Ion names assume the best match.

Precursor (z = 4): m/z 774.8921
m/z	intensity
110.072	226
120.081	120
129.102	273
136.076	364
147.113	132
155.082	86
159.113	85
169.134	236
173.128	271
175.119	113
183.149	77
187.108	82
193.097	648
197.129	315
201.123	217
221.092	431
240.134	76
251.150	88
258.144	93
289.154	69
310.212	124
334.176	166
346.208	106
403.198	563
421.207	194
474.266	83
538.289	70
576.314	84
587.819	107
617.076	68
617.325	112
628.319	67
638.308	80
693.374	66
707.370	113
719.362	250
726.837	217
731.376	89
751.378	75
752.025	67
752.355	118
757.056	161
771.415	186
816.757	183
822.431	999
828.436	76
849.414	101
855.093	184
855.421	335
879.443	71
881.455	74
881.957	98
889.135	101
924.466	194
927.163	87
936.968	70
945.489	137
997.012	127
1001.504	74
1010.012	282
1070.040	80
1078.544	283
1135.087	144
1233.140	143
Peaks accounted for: {"y1 +K": 147.113, "y3 +AQ": 346.208, "y4 +Q": 474.266, "y19^3+": 752.025, "y22^3+ +PVI": 855.093, "b2 +GY": 221.092, "b3 +I": 334.176, "b4 +S": 421.207, "y1-18": 129.102, "y2-17": 258.144, "y8-98": 924.466, "y16-98^2+": 881.455, "y17-98^2+": 945.489, "y18-98^2+": 1010.012, "y19-98^2+": 1078.544, "y20-98^2+": 1135.087, "y22-98^2+": 1233.140, "b4-18": 403.198, "a2": 193.097, "PV-28 internal": 169.134, "IS-28 internal": 173.128, "PV internal": 197.129, "IS internal": 201.123, "PAA internal": 240.134, "IH internal": 251.150, "IPV internal": 310.212, "PVIHE internal": 576.314, "immonium H": 110.072, "immonium F": 120.081, "immonium Y": 136.076, "y19^3+ 13C": 752.355, "y22^3+ 13C": 855.421, "y16-98^2+ 13C": 881.957}
Top candidate: GYISIPVIHEQNVTRPAAQPS(ph)FHQAQK, 0.90; alternatively GYISIPVIHEQNVT(ph)RPAAQPSFHQAQK, 0.05
Too few site-determining ions to place the modification firmly.
Mods: phosphorylation on S21 | Molecular formula: C135H211N40O42P | Calculated mass: 3095.5342 Da | Share of listed intensity explained: 62% | Residues whose order the peaks leave open: G1-Y2, P6-I8, H9-H23, A25-Q26

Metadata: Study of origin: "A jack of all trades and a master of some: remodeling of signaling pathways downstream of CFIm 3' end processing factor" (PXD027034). In terms of species, the sample is from Homo sapiens. Sample details: material: cultured cells (cell line). Note that the instrument was Q Exactive HF.